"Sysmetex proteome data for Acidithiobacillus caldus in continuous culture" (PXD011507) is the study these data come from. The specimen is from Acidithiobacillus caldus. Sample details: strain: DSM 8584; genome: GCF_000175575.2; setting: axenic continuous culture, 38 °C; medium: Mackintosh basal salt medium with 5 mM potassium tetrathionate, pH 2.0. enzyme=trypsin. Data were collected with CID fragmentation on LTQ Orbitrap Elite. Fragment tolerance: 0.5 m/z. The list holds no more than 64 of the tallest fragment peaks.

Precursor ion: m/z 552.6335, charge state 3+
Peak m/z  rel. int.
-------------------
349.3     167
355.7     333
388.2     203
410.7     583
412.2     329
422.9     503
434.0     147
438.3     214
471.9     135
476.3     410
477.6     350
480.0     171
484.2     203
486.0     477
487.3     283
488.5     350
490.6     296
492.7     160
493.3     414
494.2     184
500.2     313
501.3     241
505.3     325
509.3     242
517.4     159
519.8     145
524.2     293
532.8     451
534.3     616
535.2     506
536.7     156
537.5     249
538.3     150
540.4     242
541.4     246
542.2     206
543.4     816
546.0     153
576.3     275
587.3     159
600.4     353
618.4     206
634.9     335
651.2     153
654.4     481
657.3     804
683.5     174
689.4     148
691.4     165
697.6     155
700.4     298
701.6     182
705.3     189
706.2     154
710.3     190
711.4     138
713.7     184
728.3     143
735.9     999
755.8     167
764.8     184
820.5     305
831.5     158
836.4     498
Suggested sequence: NAYGVSPFYGVILQK (high)
PTMs: none | Calculated mass: 1654.8719 Da | Mass error: +4.1 ppm | Source protein: Efflux transporter periplasmic adaptor subunit (BAE27_11755, A0A1E7YKT4) | Measured neutral mass: 1654.879 Da | Order not shown by the fragments: N1-A2, G4-V5, P7-F8, Q14-K15
Peaks accounted for:
- y13^2, 735.9
- y6, 657.3
- y7^2, 410.7
- b8, 836.4
- y12^2, 654.4
- y9^2, 532.8
- y5, 600.4
- b12^2, 634.9
- b5, 505.3
- b9^2, 500.2
- y7, 820.5
- b5-H2O, 487.3
- y10^2, 576.3
- y4, 501.3
- y3 or b4-H2O, 388.2
- b13^2, 691.4